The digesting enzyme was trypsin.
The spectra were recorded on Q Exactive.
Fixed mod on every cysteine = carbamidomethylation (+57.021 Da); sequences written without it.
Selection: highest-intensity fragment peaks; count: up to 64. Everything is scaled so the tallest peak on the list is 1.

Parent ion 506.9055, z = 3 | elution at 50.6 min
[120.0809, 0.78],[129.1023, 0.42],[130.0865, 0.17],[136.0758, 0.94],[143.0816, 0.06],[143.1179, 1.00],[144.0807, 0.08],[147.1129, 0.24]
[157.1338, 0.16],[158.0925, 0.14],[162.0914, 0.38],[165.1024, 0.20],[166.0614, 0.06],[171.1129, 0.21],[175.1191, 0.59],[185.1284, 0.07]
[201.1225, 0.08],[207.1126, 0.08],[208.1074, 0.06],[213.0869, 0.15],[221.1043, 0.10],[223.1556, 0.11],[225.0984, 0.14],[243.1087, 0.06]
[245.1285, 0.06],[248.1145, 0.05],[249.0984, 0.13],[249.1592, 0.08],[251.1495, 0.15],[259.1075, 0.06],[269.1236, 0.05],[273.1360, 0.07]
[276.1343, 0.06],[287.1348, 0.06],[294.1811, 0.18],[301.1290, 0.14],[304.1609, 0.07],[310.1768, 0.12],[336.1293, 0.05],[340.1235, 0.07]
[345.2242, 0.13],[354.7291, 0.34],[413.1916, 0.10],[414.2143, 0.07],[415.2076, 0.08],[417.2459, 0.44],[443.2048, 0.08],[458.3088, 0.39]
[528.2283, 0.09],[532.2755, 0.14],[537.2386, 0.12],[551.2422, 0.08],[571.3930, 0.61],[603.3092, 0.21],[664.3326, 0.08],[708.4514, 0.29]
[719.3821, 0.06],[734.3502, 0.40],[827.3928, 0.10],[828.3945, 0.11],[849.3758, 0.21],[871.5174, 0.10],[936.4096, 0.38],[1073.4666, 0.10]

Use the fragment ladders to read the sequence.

Since the precursor at m/z 506.9055 has charge 3+, its neutral mass is 1517.695 Da.

y series | from C-terminus | start H2O + H+ (19.018):
y1 175.1191: +156.1013 = R
y2 304.1609: +129.0418 = E
y3 417.2459: +113.0850 = L/I
y4 532.2755: +115.0296 = D
y5 603.3092: +71.0337 = A
y6 734.3502: +131.0410 = M
y7 849.3758: +115.0256 = D
y8 936.4096: +87.0338 = S
y9 1073.4666: +137.0570 = H
Step from the final y ion to the whole peptide (MH+): 445.24 = residues not identified by this step

Result: [445.24 Da]HSDMADLER, incomplete where a mass is shown. Any L could be I.

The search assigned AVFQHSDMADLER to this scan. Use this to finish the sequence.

AVFQ weighs 445.233, for the gap of 445.24.
Whole peptide: calculated 1517.693 Da, measured 1517.695.

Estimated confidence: confident, 99%
Fragment assignments: y1 at 175.1191; y2 at 304.1609; y3 at 417.2459; y4 at 532.2755; y5 at 603.3092; y6 at 734.3502; y7 at 849.3758; y8 at 936.4096; y9 at 1073.4666; y9(2+) at 537.2386; b2 at 171.1129; y1-NH3 at 158.0925; y2-NH3 at 287.1348; y9-H2O(2+) at 528.2283; a2 at 143.1179; HSD internal at 340.1235; FQH internal at 413.1916; immonium F at 120.0809